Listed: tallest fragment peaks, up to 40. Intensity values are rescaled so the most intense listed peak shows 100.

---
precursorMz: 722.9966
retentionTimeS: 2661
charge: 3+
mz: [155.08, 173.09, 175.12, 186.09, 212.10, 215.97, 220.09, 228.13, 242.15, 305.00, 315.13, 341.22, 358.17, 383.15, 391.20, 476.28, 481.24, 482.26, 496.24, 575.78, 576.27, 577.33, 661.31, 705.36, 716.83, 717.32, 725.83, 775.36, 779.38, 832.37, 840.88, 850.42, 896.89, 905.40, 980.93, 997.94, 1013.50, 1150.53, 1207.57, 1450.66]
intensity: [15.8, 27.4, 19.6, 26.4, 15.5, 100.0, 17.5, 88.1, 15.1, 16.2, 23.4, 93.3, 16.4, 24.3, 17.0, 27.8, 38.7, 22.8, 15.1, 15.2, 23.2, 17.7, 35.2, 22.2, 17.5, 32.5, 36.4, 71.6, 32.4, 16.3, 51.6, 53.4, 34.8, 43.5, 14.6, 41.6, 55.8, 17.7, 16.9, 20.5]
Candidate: ATGQQ[+0.9840]MVENGHYASDTITSR [0.95]
Explained intensity: 61%; Observed mass: 2165.968 Da; Residues the ladder does not order: A1-T2, G3-Q4, S14-D15, I17-S19
What each peak is: 155.08 = b2-H2O; 173.09 = b2; 175.12 = y1; 186.09 = int(GQ); 212.10 = b3-H2O; 315.13 = int(GQQ[+0.9840]); 358.17 = b4; 476.28 = y4; 575.78 = y10++; 577.33 = y5; 661.31 = y12++; 716.83 = y13-H2O++; 717.32 = b7; 725.83 = y13++; 775.36 = y14++; 779.38 = y7; 832.37 = y15-NH3++; 840.88 = y15++; 850.42 = y8; 896.89 = y16-NH3++; 905.40 = y16++; 997.94 = y18++; 1013.50 = y9; 1150.53 = y10; 1207.57 = y11; 1450.66 = y13

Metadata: For digestion, trypsin was used. MS2 spectra: HCD, acquired on Q Exactive HF-X.